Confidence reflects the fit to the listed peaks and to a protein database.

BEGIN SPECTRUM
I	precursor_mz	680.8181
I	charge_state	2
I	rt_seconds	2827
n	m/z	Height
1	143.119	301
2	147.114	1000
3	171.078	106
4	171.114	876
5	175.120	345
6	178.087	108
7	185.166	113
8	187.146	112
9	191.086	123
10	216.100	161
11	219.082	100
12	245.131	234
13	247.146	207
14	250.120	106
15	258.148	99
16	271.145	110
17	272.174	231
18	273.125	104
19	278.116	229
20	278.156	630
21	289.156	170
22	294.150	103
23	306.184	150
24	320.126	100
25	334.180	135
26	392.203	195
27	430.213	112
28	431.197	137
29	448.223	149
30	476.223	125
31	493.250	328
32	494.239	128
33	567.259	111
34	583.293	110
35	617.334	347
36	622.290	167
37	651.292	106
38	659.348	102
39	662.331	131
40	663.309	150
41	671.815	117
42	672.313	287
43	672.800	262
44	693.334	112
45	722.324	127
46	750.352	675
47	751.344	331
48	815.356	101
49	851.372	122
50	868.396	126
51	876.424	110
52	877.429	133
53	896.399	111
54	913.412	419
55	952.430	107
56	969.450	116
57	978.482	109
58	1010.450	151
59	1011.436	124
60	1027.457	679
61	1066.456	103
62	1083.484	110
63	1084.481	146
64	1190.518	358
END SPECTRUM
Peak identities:
ion	m/z
a_1+	143.119
y_1+	147.114
b_1+	171.114
int TN	216.100
int YN-CO	250.120
int YN	278.116
y_2+	278.156
a_2+	306.184
b_2+	334.180
y_3+	392.203
b_3-H2O+	430.213
b_3-NH3+	431.197
b_3+	448.223
y_4-NH3+	476.223
y_4+	493.250
y_5+	622.290
b_5-NH3+	651.292
precursor-H2O++	671.815
precursor-NH3++	672.313
y_6+	693.334
b_6-NH3+	722.324
y_7+	750.352
b_7-NH3+	851.372
b_7+	868.396
y_8-NH3+	896.399
y_8+	913.412
b_8+	969.450
y_9-NH3+	1010.450
y_9+	1027.457
b_9-NH3+	1066.456
b_9+	1083.484
b_9+ isotope	1084.481
y_10+	1190.518
Rank 1: (ac)-KYNYGAETNMK [90%]
Elemental formula: C59H89N15O20S; Explained intensity: 65%; Bonds covered: 10 of 10; Observed mass: 1359.622 Da; Order taken from the database: none

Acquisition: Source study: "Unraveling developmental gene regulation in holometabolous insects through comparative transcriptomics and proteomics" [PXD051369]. The sample analysed here came from Bombyx mori. Sample conditions: material: whole animal; time: egg, freshly laid (white); stage: egg. The enzyme used for digestion was trypsin. The peptide ions were fragmented by HCD; the mass spectrometer was Orbitrap Exploris 480.